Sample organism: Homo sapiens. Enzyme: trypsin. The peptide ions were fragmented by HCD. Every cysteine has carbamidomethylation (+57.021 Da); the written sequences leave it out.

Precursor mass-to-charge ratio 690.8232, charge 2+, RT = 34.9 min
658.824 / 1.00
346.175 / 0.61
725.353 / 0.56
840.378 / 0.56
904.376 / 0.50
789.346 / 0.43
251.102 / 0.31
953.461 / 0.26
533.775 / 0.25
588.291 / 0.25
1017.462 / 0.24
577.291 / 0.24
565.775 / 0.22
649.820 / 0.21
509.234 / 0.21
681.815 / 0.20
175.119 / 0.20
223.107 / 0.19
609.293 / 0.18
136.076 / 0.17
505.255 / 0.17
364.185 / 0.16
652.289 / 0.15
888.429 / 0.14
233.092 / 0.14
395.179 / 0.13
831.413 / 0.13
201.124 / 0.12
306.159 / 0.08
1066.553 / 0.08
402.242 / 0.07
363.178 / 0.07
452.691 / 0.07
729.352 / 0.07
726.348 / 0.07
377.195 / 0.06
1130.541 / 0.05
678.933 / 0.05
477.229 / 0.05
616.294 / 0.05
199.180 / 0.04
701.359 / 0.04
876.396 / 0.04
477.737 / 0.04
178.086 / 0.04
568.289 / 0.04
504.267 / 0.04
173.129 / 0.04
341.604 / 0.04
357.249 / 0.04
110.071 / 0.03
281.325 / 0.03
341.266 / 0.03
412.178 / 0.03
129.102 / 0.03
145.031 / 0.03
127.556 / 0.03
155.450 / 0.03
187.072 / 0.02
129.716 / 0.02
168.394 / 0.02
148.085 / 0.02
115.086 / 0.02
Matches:
* YSLLDHM[Oxidation]QAMR	99%
Error: -0.5 ppm | Share of listed intensity explained: 85% | Backbone bonds with an ion: 10 of 10 | From protein: Gamma-tubulin complex component 3 (TUBGCP3, Q96CW5) | Residues: 553-563 | Species: Homo sapiens | Measured neutral mass: 1379.632 Da | Residues the ladder does not order: none
Fragment matches:
m/z 110.071: imm H
m/z 136.076: imm Y
m/z 173.129: internal SL-CO
m/z 175.119: y1
m/z 201.124: internal SL
m/z 223.107: a2
m/z 233.092: b2-H2O
m/z 251.102: b2
m/z 306.159: y2
m/z 346.175: b3-H2O
m/z 363.178: y6-CH4SO(2+)
m/z 364.185: b3
m/z 377.195: y3
m/z 395.179: y6(2+)
m/z 452.691: y7(2+)
m/z 505.255: y4
m/z 509.234: y8(2+)
m/z 533.775: y9-CH4SO(2+)
m/z 565.775: y9(2+)
m/z 577.291: y10-CH4SO(2+)
m/z 588.291: y5-CH4SO
m/z 609.293: y10(2+)
m/z 652.289: y5
m/z 658.824: prec-CH4SO(2+)
m/z 681.815: prec-H2O(2+)
m/z 701.359: a6
m/z 725.353: y6-CH4SO
m/z 729.352: b6
m/z 789.346: y6
m/z 840.378: y7-CH4SO
m/z 876.396: b7
m/z 904.376: y7
m/z 953.461: y8-CH4SO
m/z 1017.462: y8
m/z 1130.541: y9